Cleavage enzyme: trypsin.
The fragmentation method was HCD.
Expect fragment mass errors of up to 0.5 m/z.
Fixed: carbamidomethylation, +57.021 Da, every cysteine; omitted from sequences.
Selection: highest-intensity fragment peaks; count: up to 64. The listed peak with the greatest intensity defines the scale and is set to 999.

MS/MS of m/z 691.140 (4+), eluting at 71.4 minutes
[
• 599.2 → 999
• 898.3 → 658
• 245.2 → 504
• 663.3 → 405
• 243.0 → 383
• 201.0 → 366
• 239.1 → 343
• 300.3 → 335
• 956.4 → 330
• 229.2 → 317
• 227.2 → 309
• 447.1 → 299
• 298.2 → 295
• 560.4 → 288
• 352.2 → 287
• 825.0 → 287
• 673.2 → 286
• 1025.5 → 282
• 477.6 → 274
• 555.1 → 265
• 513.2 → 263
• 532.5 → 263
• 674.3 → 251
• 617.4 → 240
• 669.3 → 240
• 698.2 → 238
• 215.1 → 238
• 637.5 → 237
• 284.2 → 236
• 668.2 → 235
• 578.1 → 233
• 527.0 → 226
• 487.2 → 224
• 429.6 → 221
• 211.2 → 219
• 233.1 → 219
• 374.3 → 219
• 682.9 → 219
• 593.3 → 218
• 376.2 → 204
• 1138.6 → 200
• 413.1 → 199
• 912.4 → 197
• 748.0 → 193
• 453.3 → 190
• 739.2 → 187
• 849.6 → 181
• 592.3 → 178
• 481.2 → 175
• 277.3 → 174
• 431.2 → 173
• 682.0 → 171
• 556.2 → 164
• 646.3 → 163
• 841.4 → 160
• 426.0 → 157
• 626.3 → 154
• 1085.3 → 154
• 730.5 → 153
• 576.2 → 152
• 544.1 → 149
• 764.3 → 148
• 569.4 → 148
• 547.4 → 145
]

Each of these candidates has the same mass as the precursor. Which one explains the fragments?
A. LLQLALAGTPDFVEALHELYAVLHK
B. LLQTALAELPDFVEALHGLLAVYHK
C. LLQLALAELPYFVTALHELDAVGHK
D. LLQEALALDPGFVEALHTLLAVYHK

Answer: D (LLQEALALDPGFVEALHTLLAVYHK). Compare the matched b and y ions: 5 for A, 7 for B, 9 for C and 14 for D.

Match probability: 99%
What each peak is:
| m/z | ion |
|---|---|
| 227.2 | b2 |
| 284.2 | y2 |
| 447.1 | y3 |
| 555.1 | b5 |
| 599.2 | y5-H2O or y16^3 |
| 617.4 | y5 |
| 637.5 | y17^3 |
| 668.2 | b6 |
| 698.2 | y12^2 |
| 730.5 | y6 |
| 849.6 | y15^2 |
| 898.3 | y16^2 |